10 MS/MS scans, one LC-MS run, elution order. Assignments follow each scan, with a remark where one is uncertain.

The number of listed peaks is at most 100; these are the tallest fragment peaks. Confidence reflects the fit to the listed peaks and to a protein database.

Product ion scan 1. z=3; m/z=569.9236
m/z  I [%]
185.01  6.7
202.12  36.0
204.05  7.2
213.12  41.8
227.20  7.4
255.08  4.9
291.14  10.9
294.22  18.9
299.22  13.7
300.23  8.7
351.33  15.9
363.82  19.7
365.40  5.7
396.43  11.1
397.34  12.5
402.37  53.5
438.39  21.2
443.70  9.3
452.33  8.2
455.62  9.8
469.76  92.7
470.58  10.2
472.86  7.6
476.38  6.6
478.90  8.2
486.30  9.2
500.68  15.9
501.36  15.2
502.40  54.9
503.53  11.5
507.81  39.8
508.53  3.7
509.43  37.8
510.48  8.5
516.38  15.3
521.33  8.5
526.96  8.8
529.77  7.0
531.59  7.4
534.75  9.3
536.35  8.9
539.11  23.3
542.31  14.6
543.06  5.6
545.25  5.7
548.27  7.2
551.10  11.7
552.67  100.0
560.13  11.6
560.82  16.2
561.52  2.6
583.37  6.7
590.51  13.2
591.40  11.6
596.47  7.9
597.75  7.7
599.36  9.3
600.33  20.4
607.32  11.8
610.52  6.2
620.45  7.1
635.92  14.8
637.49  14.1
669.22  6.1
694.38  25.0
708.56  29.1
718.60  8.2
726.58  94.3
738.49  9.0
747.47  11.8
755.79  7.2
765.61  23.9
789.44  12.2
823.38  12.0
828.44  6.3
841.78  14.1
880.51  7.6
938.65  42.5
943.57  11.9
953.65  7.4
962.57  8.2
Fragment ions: y4 = 452.33 | y5 = 509.43 | y6 = 637.49 | y7 = 708.56 | y8 = 823.38 | y10++ = 476.38 | y12++ = 607.32 | y13++ = 635.92 | b2 = 351.33 | b3 = 438.39 | b5 = 610.52 | b10++ = 536.35 | b11++ = 600.33 | y5 iso1 = 510.48
Best candidate: (cam)-RHSGDFGADAQGAM(ox)SK, very low / RH(cam)SGDFGADAQGAM(ox)SK, very low / RHSGD(cam)FGADAQGAM(ox)SK, very low / RHSGDFGAD(cam)AQGAM(ox)SK, very low
The fragments leave the site open.

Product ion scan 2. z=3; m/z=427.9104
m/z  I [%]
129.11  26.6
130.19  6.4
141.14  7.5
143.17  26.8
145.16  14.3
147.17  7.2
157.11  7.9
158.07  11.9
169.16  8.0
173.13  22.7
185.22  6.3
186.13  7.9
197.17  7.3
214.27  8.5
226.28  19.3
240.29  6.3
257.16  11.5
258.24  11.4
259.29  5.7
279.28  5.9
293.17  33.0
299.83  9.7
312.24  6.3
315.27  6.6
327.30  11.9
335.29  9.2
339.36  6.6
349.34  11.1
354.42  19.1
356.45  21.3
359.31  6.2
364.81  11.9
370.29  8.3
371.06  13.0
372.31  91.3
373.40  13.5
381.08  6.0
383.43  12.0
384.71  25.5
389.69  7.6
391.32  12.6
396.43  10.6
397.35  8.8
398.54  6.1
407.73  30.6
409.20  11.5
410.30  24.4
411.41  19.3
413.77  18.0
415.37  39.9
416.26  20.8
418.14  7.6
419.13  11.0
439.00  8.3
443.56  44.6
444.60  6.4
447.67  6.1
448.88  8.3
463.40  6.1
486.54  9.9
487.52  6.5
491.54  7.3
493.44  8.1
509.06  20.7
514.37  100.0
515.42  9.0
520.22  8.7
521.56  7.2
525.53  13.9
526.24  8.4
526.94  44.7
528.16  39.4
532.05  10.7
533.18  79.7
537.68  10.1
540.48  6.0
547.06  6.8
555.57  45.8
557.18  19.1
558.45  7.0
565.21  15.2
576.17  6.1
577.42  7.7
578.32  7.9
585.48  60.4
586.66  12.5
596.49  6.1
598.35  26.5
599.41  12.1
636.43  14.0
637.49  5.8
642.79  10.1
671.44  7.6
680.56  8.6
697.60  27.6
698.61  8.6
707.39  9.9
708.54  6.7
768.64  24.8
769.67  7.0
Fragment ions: y1 = 147.17 | y3 = 372.31 | y4 = 443.56 | y5 = 514.37 | y6 = 585.48 | y6++ = 293.17 | y11++ = 555.57 | b1 = 173.13 | b5 = 598.35 | b5++ = 299.83 | b6++ = 349.34 | b7++ = 384.71 | a1 = 145.16 | y3 iso1 = 373.40 | y4 iso1 = 444.60 | y5 iso1 = 515.42 | y6 iso1 = 586.66 | b5 iso1 = 599.41
Best candidate: (carb)-EEKPAVAAAPKK, medium

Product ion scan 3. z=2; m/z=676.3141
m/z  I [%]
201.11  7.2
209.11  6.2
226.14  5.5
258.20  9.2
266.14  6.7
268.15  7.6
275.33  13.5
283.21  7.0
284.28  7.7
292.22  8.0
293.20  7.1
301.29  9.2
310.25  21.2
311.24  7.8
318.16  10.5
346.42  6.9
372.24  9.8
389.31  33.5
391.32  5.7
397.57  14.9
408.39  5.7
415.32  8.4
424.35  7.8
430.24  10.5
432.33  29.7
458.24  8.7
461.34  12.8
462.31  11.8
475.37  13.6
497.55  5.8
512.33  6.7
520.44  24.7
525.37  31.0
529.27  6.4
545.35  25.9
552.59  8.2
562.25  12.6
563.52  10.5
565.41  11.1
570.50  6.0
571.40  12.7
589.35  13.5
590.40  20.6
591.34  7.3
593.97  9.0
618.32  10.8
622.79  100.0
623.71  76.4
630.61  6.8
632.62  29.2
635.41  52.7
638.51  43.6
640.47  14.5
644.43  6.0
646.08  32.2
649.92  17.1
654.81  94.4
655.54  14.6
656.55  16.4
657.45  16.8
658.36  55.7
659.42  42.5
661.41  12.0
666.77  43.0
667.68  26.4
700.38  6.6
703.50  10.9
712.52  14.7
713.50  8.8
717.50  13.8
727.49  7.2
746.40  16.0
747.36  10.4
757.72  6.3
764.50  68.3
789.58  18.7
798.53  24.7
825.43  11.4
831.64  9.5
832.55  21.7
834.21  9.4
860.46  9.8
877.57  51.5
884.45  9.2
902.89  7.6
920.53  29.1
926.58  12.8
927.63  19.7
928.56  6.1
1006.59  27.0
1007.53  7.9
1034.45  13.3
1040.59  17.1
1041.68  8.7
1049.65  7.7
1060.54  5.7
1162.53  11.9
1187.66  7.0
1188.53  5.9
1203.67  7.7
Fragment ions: y2 = 275.33 | y3 = 389.31 | y4 = 520.44 | y5 = 635.41 | y6 = 764.50 | y7 = 877.57 | y8 = 1006.59 | b3 = 346.42 | b4 = 475.37 | b6 = 717.50 | b7 = 832.55 | b4-NH3 = 458.24 | b5-H2O = 570.50 | b5-NH3 = 571.40 | b6-NH3 = 700.38 | b9-NH3 = 1060.54 | b10-H2O = 1187.66 | a9 = 1049.65 | y8 iso1 = 1007.53
Best candidate: SSK(carb)ELEDMNQK, fairly high
Modifications: carbamylation on K3 | Bonds covered: 7 of 10 | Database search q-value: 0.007 | Protein's organism: Mus musculus

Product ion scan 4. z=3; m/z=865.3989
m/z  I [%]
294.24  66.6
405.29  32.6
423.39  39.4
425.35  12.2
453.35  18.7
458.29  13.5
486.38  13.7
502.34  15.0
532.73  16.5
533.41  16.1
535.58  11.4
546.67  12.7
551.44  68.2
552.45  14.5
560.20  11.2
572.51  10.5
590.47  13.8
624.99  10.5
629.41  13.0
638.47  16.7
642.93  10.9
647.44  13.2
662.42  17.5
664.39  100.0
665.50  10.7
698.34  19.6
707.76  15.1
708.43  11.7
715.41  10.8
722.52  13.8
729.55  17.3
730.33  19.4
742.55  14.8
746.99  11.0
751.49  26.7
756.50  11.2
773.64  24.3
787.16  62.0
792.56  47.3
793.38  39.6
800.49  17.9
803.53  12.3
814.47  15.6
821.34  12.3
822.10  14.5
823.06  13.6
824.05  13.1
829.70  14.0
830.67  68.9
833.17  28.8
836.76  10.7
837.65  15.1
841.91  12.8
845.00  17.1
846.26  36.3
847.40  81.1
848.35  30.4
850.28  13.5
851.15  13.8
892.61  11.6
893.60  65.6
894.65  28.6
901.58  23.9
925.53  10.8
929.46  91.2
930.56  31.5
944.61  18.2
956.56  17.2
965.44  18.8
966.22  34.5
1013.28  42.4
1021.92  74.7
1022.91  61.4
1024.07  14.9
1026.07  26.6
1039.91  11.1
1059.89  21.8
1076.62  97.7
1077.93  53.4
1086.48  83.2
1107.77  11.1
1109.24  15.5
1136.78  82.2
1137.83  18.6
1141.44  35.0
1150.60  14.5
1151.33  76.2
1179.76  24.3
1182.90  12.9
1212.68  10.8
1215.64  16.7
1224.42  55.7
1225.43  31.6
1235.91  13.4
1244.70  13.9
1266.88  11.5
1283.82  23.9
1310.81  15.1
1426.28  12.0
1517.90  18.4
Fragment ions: y2 = 294.24 | y3 = 423.39 | y4 = 551.44 | y5 = 664.39 | y6 = 792.56 | y7 = 893.60 | y8 = 1021.92 | y9 = 1136.78 | y10 = 1283.82 | y12 = 1517.90 | y13++ = 833.17 | b7 = 629.41 | b18++ = 966.22 | b20++ = 1086.48 | b21++ = 1151.33 | y4-H2O = 533.41 | b9-NH3 = 814.47 | y5-NH3 or b13-H2O++ = 647.44 | y4 iso1 = 552.45 | y5 iso1 = 665.50 | y7 iso1 = 894.65 | y8 iso1 = 1022.91 | y9 iso1 = 1137.83
Best candidate: RAGAEGSSN(deam)VFSM(ox)FDQTQIQEFK, very low / RAGAEGSSNVFSM(ox)FDQTQIQ(deam)EFK, very low / RAGAEGSSNVFSM(ox)FDQ(deam)TQIQEFK, very low / RAGAEGSSNVFSM(ox)FDQTQ(deam)IQEFK, very low
The fragments leave the site open.

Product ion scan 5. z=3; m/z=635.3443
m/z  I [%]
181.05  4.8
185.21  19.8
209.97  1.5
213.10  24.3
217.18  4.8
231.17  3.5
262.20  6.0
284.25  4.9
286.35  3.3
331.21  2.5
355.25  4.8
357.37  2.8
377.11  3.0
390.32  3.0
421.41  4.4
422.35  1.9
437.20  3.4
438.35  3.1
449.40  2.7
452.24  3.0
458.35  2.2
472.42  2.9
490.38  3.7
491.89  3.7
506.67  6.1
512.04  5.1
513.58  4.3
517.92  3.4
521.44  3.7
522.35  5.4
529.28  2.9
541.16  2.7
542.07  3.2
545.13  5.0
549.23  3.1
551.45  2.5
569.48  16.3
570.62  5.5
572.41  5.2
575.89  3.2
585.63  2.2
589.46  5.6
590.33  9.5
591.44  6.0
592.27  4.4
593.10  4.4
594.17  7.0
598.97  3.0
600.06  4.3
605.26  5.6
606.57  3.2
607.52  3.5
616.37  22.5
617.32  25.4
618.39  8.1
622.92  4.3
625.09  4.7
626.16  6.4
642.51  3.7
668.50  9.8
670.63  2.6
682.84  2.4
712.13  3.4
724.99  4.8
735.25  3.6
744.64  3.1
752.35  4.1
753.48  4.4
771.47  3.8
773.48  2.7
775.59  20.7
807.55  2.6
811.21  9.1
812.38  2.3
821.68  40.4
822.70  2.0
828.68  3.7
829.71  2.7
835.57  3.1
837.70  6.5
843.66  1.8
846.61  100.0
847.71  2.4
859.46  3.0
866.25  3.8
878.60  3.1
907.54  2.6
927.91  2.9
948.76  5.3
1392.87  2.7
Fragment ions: y4 = 590.33 | y10++ = 668.50 | y11++ = 724.99 | y12++ = 775.59 | y13++ = 811.21 | y14++ = 846.61 | b2 = 213.10 | b3 = 284.25 | b4 = 355.25 | b6 = 569.48 | b8 = 771.47 | a2 = 185.21 | b6 iso1 = 570.62
Best candidate: IVAATLSDPE(cam)LFKEWK, very low / IVAATLSDPELFK(cam)EWK, very low / IVAATLSD(cam)PELFKEWK, very low / IVAATLSDPELFKE(cam)WK, very low
The fragments leave the site open.

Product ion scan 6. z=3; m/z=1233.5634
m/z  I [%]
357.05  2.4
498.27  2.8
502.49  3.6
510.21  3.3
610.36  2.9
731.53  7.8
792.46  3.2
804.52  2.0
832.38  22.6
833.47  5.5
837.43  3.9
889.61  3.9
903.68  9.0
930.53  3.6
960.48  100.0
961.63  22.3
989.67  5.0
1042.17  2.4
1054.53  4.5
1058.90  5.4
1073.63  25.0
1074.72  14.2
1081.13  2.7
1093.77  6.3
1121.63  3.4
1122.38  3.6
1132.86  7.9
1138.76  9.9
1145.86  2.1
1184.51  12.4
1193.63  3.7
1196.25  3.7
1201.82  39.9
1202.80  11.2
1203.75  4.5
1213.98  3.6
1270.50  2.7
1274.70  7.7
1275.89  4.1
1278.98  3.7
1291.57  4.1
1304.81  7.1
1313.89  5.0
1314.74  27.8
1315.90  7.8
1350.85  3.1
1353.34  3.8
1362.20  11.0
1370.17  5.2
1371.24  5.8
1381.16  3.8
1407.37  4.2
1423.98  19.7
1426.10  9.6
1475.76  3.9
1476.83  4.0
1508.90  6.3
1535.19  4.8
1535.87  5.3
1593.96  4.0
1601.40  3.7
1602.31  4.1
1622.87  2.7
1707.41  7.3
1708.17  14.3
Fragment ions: y4 = 502.49 | y6 = 731.53 | y8 = 903.68 | y9 = 960.48 | y10 = 1073.63 | y11 = 1201.82 | y12 = 1314.74 | y28++ = 1601.40 | y30++ = 1707.41 | y30+++ = 1138.76 | b5 = 498.27 | b12 = 1274.70 | b23++ = 1313.89 | b24++ = 1370.17 | b28++ = 1535.19 | b9-NH3 = 837.43 | y7 or b15++ = 832.38 | y9 iso1 = 961.63 | y10 iso1 = 1074.72 | y11 iso1 = 1202.80 | b12 iso1 = 1275.89 | y12 iso1 = 1315.90
Best candidate: NGNPN(deam)GEGLPHWPEYDEQEGYLQIGATTQQAQR, medium / N(deam)GNPNGEGLPHWPEYDEQEGYLQIGATTQQAQR, very low / NGNPNGEGLPHWPEYDEQEGYLQ(deam)IGATTQQAQR, very low
The fragments leave the site open.
Protein's organism: Mus musculus

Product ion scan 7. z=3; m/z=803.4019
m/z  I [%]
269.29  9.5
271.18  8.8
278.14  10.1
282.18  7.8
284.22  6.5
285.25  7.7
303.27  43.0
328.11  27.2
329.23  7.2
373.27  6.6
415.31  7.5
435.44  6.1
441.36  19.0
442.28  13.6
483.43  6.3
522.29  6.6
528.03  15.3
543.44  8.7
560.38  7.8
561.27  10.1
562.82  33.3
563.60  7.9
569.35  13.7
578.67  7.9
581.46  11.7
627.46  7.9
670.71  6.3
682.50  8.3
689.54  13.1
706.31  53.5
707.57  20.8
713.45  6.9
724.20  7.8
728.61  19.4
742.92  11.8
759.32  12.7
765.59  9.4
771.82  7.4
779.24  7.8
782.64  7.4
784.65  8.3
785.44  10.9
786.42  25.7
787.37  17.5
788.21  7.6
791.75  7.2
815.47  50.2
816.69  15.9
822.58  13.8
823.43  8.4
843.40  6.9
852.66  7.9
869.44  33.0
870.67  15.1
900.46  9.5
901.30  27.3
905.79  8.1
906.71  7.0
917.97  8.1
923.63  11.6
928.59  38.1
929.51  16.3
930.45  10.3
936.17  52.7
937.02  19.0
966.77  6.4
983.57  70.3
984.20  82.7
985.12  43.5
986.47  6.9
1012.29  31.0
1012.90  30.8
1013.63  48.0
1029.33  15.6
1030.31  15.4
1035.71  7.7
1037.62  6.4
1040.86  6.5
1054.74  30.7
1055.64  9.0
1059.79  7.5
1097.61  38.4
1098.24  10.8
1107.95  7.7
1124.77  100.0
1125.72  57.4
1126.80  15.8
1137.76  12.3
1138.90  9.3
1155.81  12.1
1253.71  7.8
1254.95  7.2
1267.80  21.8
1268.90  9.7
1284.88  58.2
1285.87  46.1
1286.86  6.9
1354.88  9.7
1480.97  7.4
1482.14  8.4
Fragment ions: y2 = 303.27 | y4 = 581.46 | y5 = 728.61 | y6 = 815.47 | y7 = 928.59 | y9 = 1124.77 | y9++ = 562.82 | y10 = 1253.71 | y10++ = 627.46 | y11 = 1354.88 | y12++ = 713.45 | y16++ = 984.20 | b4 = 543.44 | b5 = 706.31 | b6 = 869.44 | b6++ = 435.44 | b7 = 983.57 | b8 = 1054.74 | b8++ = 528.03 | b9 = 1155.81 | b9++ = 578.67 | b10 = 1284.88 | b12 = 1480.97 | b8-NH3 = 1037.62 | b9-H2O++ = 569.35 | b11-H2O++ = 682.50 | y7 iso1 = 929.51 | b8 iso1 = 1055.64 | y9 iso1 = 1125.72 | b10 iso1 = 1285.87 | b12 iso1 = 1482.14
Best candidate: (carb)-RLETYYNATEPVISFYDKR, medium

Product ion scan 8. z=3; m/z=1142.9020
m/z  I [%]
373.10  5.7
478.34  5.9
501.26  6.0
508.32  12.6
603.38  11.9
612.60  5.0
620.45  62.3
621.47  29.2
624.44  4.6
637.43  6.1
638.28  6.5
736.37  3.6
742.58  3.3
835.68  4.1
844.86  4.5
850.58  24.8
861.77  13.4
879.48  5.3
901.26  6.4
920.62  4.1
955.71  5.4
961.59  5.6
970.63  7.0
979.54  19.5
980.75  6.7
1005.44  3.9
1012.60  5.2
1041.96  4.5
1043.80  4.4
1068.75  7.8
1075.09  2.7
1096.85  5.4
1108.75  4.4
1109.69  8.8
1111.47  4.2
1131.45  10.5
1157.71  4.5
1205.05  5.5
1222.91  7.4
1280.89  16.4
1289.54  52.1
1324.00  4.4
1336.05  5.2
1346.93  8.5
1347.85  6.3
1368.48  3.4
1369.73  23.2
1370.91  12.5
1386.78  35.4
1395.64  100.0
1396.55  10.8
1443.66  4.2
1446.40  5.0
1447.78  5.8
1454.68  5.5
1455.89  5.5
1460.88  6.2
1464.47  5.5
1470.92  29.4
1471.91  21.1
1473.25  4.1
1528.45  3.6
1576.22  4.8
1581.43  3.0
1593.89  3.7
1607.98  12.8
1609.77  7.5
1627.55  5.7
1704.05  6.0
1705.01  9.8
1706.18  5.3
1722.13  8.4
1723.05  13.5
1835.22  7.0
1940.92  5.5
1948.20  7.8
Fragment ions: y3 = 508.32 | y4 = 637.43 | y8 = 1108.75 | y9 = 1222.91 | y10 = 1369.73 | y11 = 1470.92 | y12 = 1607.98 | y13 = 1722.13 | y13++ = 861.77 | y14 = 1835.22 | y15 = 1948.20 | y21++ = 1289.54 | y22++ = 1346.93 | y23++ = 1395.64 | b4 = 501.26 | b7 = 850.58 | y7-H2O = 961.59 | y13-H2O = 1704.05 | y13-NH3 = 1705.01 | b5-H2O or y4-NH3 = 620.45 | y10 iso1 = 1370.91 | y11 iso1 = 1471.91
Best candidate: C(cam)VIKHPN(deam)GTQETILLNHTFNETQIEWFR, very low / C(cam)VIKHPNGTQETILLN(deam)HTFNETQIEWFR, very low
The fragments leave the site open.

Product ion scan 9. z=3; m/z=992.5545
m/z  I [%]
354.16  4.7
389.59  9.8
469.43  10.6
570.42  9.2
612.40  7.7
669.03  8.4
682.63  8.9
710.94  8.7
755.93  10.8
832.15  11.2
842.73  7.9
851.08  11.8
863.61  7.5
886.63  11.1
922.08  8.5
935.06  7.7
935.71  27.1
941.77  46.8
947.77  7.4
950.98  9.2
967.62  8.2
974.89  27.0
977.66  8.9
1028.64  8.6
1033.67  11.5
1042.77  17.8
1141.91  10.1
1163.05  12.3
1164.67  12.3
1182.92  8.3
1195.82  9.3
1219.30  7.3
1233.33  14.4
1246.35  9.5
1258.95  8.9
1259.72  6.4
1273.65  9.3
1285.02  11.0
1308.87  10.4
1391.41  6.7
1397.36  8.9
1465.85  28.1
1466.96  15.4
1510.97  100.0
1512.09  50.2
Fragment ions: y8 = 941.77 | y9 = 1042.77 | y11 = 1285.02 | y13 = 1510.97 | y13++ = 755.93 | y21++ = 1233.33 | y24+++ = 922.08 | b10 = 1182.92 | b13 = 1465.85 | b17++ = 967.62 | y20++ or b10-H2O = 1164.67 | b13 iso1 = 1466.96 | y13 iso1 = 1512.09
Best candidate: VLVAQHDAYK(cam)GLLPEELTPLILETQK, very low / VLVAQHD(cam)AYKGLLPEELTPLILETQK, very low
The fragments leave the site open.

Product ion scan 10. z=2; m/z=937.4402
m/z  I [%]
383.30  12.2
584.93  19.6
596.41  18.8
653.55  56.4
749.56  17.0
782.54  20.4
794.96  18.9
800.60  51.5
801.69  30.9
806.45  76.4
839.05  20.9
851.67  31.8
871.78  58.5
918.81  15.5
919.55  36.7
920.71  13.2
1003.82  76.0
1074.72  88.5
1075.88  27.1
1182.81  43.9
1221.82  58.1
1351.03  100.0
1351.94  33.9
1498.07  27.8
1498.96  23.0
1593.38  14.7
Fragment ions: y6 = 653.55 | y7 = 800.60 | y8 = 871.78 | y14++ = 794.96 | y15++ = 851.67 | b8 = 1003.82 | b9 = 1074.72 | b10 = 1221.82 | b11 = 1351.03 | b12 = 1498.07 | b12++ = 749.56 | y7-H2O = 782.54 | y7 iso1 = 801.69 | b9 iso1 = 1075.88 | b11 iso1 = 1351.94 | b12 iso1 = 1498.96
Best candidate: (carb)-ELTEEKETAFEFLSSA, very low

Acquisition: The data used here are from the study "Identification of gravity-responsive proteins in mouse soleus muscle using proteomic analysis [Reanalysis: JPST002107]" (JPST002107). The sample material stems from Mus musculus. Proteomic study of mouse soleus muscle under altered gravity (spaceflight, hypergravity and hindlimb unloading) to find gravity-responsive proteins linked to muscle and bone loss. Muscles from male C57BL/6J mice were analysed against matched controls, and soluble and insoluble protein fractions appear to have been measured separately. Conditions of this sample: strain: C57BL/6J; material: soleus muscle; treatment: spaceflight. Proteins were proteolysed with trypsin. Recorded on LTQ Orbitrap Elite. Low-resolution MS/MS; allow 0.5 m/z on fragment masses.